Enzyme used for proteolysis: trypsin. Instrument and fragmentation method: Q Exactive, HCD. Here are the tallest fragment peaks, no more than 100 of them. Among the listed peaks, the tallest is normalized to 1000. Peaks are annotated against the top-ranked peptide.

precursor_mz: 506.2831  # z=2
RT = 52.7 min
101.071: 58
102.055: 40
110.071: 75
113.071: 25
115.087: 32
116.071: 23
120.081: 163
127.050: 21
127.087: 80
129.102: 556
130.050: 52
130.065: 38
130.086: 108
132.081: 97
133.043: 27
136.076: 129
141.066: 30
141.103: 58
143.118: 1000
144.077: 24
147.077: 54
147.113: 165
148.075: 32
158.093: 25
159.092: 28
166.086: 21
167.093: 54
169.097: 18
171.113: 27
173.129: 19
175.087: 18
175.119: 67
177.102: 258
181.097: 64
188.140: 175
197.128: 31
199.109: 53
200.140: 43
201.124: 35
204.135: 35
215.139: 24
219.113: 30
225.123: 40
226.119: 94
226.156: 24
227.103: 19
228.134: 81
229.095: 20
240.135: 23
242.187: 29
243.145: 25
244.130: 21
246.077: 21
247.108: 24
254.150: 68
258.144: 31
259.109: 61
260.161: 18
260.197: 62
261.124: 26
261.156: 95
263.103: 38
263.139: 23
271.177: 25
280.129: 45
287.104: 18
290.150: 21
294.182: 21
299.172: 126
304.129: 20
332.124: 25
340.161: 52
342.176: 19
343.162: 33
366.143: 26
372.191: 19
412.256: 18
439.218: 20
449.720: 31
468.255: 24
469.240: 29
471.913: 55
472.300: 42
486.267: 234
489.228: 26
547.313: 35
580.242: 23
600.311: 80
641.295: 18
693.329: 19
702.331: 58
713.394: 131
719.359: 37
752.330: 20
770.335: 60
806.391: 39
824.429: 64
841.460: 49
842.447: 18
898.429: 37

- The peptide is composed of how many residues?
  Length: 8 residues.

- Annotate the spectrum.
  y1 +K (147.11); y2 +N (261.16); y4 +PQ (486.27); y5 +N (600.31); y6 +I (713.39); y7 +Q (841.46); b1 +[+57.0215]-I (171.11); b2 +Q (299.17); b3 +I (412.26); y1-18 (129.10); y1-17 (130.09); y2-18 (243.15); y2-17 (244.13); y3-17 (372.19); y4-18 (468.26); y4-17 (469.24); y7-17 (824.43); a1 (143.12); a2 (271.18); int. NPQ (340.16); Imm-Q (101.07)

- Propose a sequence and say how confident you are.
  [+57.0215]-IQINPQNK - 90%

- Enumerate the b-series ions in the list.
  b1, b2 and b3.

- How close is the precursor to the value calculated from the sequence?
  We calculate m/z 506.2827, so the error is +0.7 ppm.

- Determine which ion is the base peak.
  The peak at m/z 143.118 is the ion a1, which here means the first residue (I), charge 1+, minus CO.

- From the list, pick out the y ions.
  y1, y2, y4, y5, y6 and y7.